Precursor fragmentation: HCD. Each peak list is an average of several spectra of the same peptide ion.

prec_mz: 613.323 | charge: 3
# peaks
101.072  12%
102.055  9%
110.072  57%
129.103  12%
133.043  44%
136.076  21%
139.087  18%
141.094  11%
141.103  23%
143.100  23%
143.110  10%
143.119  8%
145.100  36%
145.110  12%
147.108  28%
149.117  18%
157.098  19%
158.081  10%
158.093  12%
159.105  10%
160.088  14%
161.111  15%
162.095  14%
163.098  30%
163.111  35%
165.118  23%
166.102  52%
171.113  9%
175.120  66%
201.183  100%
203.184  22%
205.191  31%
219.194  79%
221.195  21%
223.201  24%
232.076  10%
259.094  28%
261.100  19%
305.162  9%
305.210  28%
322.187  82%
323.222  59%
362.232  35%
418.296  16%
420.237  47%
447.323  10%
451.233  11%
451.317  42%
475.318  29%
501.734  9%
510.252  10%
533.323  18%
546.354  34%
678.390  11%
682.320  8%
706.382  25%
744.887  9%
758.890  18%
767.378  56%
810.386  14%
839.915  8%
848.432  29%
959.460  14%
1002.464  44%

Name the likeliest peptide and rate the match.
- (itraq8)-GIAC(cam)IPGREEEFR	99%

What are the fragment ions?
y2 = 322.187, y1 = 175.120, y8-NH3 = 1002.464, imm C(cam) = 133.043, b1 = 362.232, b3 = 546.354, b2 = 475.318, whole tag = 305.210, b4 = 706.382, b11++ = 758.890, y1-NH3 = 158.093, a4 = 678.390, y3 = 451.233, a2 = 447.323, y8++ = 510.252, imm E = 102.055, y2-NH3 = 305.162, y8-NH3++ = 501.734, y11++ = 682.320

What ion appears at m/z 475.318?
m/z 475.318 is labelled b2, which refers to the first 2 residues (GI), charge 1+.